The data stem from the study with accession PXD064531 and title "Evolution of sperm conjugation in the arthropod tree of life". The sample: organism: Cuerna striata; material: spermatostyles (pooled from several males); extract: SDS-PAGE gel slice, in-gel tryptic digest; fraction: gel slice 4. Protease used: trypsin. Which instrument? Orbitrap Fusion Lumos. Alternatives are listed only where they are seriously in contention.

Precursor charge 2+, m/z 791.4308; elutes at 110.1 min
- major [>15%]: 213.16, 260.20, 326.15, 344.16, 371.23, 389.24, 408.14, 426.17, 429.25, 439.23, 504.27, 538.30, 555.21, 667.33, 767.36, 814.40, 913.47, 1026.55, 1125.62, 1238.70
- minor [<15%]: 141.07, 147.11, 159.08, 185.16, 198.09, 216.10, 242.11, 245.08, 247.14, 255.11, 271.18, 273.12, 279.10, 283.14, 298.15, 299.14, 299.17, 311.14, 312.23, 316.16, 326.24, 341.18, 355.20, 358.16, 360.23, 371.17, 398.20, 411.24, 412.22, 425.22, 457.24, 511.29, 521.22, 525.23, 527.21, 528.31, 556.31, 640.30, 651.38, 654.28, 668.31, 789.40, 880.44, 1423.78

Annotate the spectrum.
* 147.11 = y1+ +K
* 260.20 = y2+ +L
* 389.24 = y3+ +E
* 504.27 = y4+ +D
* 667.33 = y5+ +Y
* 1238.70 = y10+
* 1423.78 = y13+ +GGA
* 159.08 = b2+ +GT
* 216.10 = b3+ +G
* 273.12 = b4+ +G
* 344.16 = b5+ +A
* 371.23 = y3-H2O+
* 141.07 = b2-H2O+
* 198.09 = b3-H2O+
* 255.11 = b4-H2O+
* 326.15 = b5-H2O+
* 316.16 = a5+
* 312.23 = int(VLV)
* 326.24 = int(LVL)
* 358.16 = int(DEL)
* 360.23 = int(FVL)
* 408.14 = int(YDE)
* 521.22 = int(LYDE)

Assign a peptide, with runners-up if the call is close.
GTGGAFVLVLYDELK
Estimated confidence: 0.99
Other possibilities: -

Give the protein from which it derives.
ADP/ATP translocase (g.3040, A0A1B6EIU4, Cuerna arida), residues 300 to 314.

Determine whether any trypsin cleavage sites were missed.
There are none.

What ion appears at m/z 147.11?
m/z 147.11 corresponds to y1+, i.e. the last residue (K), charge 1+.

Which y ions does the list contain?
y1, y2, y3, y4, y5, y10 and y13.